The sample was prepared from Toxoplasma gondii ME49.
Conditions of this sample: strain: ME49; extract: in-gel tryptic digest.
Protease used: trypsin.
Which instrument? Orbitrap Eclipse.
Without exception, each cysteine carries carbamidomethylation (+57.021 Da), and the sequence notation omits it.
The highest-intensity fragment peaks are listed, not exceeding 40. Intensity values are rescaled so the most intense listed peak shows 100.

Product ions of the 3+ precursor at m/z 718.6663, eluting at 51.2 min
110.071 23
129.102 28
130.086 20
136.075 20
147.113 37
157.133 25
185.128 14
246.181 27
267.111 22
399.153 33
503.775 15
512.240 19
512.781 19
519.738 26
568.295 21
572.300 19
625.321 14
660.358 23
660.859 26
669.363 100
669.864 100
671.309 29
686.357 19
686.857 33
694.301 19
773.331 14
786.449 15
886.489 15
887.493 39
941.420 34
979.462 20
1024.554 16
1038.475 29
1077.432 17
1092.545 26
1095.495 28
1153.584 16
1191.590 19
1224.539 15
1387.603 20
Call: AAPGEDIIYEGPPAHACEEK (highly likely)
Formula: C93H140N24O33S; Calculated monoisotopic mass: 2152.9735 Da; Bonds covered: 8 of 19; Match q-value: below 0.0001; Protein: Transducin beta-like protein TBL1 (TBL1, A0A125YX34); Residues: 266-285; Taxon: Toxoplasma gondii; Measured neutral mass: 2152.977 Da
Explained peaks:
* 110.07 = imm(H)
* 129.10 = y1-H2O
* 130.09 = y1-NH3
* 136.08 = imm(Y)
* 147.11 = y1
* 399.15 = int PGED
* 512.24 = int PGEDI
* 519.74 = y9++
* 625.32 = int PGEDII
* 671.31 = y18+++
* 694.30 = y12++
* 773.33 = y6
* 941.42 = y8
* 1038.48 = y9
* 1095.50 = y10
* 1224.54 = y11
* 1387.60 = y12